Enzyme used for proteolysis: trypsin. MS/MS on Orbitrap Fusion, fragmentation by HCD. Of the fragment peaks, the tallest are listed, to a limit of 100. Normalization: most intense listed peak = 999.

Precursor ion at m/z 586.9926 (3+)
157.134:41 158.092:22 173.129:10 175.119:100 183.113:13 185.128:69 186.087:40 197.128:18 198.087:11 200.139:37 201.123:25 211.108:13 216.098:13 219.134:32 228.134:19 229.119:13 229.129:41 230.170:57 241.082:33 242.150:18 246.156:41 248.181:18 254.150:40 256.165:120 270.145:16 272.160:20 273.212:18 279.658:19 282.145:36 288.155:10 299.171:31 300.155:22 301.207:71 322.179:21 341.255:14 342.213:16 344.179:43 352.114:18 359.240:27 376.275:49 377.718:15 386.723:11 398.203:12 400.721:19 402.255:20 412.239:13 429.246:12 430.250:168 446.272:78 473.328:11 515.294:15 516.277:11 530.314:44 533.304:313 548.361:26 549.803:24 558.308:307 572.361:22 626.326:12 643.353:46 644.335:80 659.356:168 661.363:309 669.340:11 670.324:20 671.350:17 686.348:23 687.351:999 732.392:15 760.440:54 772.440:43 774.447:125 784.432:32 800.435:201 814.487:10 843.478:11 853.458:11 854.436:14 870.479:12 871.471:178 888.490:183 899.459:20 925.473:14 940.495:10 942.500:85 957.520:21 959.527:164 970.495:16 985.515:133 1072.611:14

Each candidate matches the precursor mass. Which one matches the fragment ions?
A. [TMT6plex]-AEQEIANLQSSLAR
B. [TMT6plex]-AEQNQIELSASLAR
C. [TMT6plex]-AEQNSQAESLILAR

Result: A, [TMT6plex]-AEQEIANLQSSLAR.

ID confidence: 99%
Fragment assignments: b4 (687.351), y5 (533.304), y6 (661.363), b3 (558.308), b5 (800.435), y8 (888.490), b6 (871.471), a4 (659.356), b2 (430.250), y9 (959.527), b7 (985.515), y7 (774.447), y1 (175.119), y9-NH3 (942.500), y6-NH3 (644.335), y4 (446.272), b1 (301.207), int IA (185.128), intact tag (230.170), y6-H2O (643.353), a3 (530.314), a5 (772.440), y2 (246.156), y2-NH3 (229.129), int IA-CO (157.134), int SLA-H2O (254.150), int AN (186.087), int NL-CO (200.139), int IAN (299.171), y3 (359.240), int SL (201.123), y1-NH3 (158.092), y6-H2O++ (322.179), a7 (957.520), a2 (402.255), b4-NH3 (670.324), int SLA (272.160), int NL (228.134), a1 (273.212), int LQ (242.150), y3-NH3 (342.213), int SSL-H2O (270.145), y5-H2O (515.294), y10 (1072.611), b2-H2O (412.239), int SL-H2O (183.113), int QS (216.098), y4-NH3 (429.246), y8-H2O (870.479), b4-H2O (669.340), a6 (843.478), int QS-H2O (198.087), b6-H2O (853.458), y5-NH3 (516.277), int SL-CO (173.129), int SSL (288.155)